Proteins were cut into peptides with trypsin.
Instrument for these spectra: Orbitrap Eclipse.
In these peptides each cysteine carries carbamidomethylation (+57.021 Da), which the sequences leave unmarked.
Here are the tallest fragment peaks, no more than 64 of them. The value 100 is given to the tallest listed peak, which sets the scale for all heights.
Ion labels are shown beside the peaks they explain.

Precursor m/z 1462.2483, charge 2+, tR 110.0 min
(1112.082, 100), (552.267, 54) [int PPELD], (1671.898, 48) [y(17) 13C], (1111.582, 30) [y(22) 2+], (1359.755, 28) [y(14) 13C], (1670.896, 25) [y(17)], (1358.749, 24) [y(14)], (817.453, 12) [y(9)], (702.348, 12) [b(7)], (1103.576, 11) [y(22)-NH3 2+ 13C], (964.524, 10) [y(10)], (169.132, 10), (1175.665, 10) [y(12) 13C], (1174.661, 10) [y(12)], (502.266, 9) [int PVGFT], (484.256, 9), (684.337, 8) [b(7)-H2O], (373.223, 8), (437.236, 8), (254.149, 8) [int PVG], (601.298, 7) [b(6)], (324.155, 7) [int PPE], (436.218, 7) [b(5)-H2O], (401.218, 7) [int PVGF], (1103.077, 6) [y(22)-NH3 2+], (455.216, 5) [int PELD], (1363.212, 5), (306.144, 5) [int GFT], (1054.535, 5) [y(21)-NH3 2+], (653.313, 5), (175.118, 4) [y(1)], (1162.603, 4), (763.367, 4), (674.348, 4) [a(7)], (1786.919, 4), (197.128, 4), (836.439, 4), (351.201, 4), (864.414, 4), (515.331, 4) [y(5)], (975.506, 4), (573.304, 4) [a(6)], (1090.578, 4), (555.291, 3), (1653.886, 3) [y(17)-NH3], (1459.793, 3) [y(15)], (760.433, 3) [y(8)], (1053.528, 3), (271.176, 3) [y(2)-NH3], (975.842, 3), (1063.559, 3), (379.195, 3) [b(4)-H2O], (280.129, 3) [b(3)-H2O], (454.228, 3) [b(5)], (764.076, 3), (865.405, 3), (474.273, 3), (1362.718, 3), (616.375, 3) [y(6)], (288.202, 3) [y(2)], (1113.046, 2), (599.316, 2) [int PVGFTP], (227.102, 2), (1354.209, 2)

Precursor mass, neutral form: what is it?
By the relation M = (m/z − 1.00728) × 2, M is 2922.482 Da.

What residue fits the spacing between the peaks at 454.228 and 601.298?
gap=147.070; residue=phenylalanine (F); residue mass=147.068

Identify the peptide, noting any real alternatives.
EAPVGFTPPELDPNTPSPIFGGSTGGLLR
ID confidence: 0.99

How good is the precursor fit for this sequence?
Theoretical m/z = 1462.2454, thus error = +2.0 ppm.

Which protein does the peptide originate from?
Photosystem I reaction center subunit II, chloroplastic (KIW84_046436, A0A9D4XR09, Pisum sativum), residues 60 to 88.

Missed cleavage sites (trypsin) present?
Count: 0.